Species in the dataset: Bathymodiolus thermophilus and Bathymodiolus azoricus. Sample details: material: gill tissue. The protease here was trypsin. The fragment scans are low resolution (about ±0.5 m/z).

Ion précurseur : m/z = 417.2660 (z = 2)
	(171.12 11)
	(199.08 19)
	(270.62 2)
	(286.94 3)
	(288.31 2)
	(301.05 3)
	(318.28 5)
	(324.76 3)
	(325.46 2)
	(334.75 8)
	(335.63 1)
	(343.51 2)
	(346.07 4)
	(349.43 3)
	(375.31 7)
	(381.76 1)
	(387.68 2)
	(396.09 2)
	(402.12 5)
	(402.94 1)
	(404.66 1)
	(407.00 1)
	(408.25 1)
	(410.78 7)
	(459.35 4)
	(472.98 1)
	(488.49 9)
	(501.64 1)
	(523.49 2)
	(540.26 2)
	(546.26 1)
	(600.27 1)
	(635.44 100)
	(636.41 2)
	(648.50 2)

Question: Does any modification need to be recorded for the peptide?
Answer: No reportable modification.

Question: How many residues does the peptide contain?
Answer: A total of 7 residues.

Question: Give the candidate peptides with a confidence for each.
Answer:
- VVFISIR - 0.99

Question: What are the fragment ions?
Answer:
y_5: 635.44
b_2: 199.08
a_2: 171.12
y_4: 488.49
y_3: 375.31
b_3: 346.07
b_4: 459.35
y_5 iso1: 636.41

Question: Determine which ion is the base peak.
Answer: Identity of m/z 635.44: y_5 - the last 5 residues (FISIR), charge 1+.